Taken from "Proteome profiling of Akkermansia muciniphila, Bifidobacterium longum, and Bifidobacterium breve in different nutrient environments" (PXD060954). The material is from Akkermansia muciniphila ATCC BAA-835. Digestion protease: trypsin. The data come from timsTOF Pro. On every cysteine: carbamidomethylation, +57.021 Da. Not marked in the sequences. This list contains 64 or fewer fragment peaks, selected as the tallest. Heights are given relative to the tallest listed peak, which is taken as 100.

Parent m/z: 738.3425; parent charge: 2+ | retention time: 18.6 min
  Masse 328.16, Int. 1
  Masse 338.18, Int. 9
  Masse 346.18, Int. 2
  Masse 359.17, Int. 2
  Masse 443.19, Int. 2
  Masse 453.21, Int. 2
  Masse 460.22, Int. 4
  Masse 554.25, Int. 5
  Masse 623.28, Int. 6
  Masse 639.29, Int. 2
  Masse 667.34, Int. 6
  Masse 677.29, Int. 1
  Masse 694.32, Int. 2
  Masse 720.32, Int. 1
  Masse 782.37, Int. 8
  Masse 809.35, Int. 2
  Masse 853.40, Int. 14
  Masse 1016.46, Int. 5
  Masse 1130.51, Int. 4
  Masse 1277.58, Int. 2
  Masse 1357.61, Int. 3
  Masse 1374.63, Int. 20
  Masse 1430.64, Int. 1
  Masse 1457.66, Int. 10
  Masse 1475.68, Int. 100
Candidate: TPFNYADLTDYR
Confidence: very high
Mods: none
Molecular formula: C67H94N16O22
Monoisotopic mass: 1474.6729 Da
Precursor mass error: -1.6 ppm
Share of listed intensity explained: 94%
Bond coverage: 10 of 11
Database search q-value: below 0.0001
From protein: Cupin 2 conserved barrel domain protein (Amuc_0914, B2UQL1)
Position in protein: 11-22
Organism: Akkermansia muciniphila
Measured neutral mass: 1474.670 Da
Residues whose order the peaks leave open: Y11-R12
Peak annotations: 338.18 -> y2+; 453.21 -> y3+; 554.25 -> y4+; 667.34 -> y5+; 782.37 -> y6+; 853.40 -> y7+; 1016.46 -> y8+; 1130.51 -> y9+; 1277.58 -> y10+; 639.29 -> y10++; 1374.63 -> y11+; 346.18 -> b3+; 460.22 -> b4+; 623.28 -> b5+; 694.32 -> b6+; 809.35 -> b7+; 1357.61 -> y11-NH3+; 328.16 -> b3-H2O+; 443.19 -> b4-NH3+; 677.29 -> b6-NH3+; 1475.68 -> p+; 359.17 -> internal-PFN